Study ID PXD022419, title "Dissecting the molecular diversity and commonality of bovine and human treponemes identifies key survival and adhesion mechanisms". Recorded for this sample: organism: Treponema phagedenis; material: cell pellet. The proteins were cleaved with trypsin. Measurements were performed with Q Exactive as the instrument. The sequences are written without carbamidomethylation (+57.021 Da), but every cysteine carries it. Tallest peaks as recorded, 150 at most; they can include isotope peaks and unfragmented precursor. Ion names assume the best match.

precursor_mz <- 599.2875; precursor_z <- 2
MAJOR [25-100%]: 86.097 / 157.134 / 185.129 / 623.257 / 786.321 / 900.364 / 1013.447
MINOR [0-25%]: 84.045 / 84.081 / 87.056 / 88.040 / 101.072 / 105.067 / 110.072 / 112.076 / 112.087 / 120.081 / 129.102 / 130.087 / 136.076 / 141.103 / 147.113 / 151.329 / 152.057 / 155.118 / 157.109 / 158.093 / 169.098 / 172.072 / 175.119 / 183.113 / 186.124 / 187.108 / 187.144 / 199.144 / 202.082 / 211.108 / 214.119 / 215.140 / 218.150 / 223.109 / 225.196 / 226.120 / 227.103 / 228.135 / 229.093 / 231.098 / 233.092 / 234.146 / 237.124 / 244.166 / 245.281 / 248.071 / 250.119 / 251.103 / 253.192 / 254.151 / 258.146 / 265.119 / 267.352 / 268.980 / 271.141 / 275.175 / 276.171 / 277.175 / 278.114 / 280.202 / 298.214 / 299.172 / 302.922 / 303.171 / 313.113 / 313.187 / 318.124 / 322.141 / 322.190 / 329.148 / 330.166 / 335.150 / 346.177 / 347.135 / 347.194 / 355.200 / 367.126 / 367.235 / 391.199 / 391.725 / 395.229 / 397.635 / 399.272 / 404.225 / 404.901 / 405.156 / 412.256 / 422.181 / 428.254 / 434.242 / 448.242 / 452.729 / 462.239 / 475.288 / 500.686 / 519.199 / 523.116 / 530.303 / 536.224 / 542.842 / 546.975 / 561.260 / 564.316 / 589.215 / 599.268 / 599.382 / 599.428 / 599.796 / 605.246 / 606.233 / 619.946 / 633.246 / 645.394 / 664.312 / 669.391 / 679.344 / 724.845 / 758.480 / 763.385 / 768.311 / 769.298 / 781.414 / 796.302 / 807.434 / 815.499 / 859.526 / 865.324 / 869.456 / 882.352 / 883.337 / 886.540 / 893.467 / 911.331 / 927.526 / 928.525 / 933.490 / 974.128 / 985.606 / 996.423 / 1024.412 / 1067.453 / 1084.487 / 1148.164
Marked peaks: 86.097 imm. L/I, 87.056 imm. N, 112.087 imm. R-NH3, 136.076 imm. Y, 157.109 y1-H2O, 157.134 a2, 158.093 y1-NH3, 175.119 y1, 185.129 b2, 202.082 int. SN, 223.109 int. YS-CO, 228.135 int. LN, 233.092 int. YS-H2O, 248.071 int. SC, 250.119 int. NY-CO, 251.103 int. YS, 278.114 int. NY, 280.202 b3-H2O, 298.214 b3, 299.172 int. ALN, 318.124 y2-NH3, 335.150 y2, 391.199 int. LNY, 395.229 b4-NH3, 405.156 y3-NH3, 412.256 b4, 422.181 y3, 462.239 int. ALNY, 519.199 y4-NH3, 536.224 y4, 605.246 y5-H2O, 606.233 y5-NH3, 623.257 y5, 768.311 y6-H2O, 769.298 y6-NH3, 786.321 y6, 882.352 y7-H2O, 883.337 y7-NH3, 900.364 y7, 996.423 y8-NH3, 1013.447 y8, 1067.453 y9-NH3, 1084.487 y9
Proposed sequence: LALNYSNSCR (99%)
Modifications: only the fixed ones
Molecular formula: C49H80N16O17S
Cleavages seen: 9 of 9
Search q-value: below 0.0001
Residues the ladder does not order: none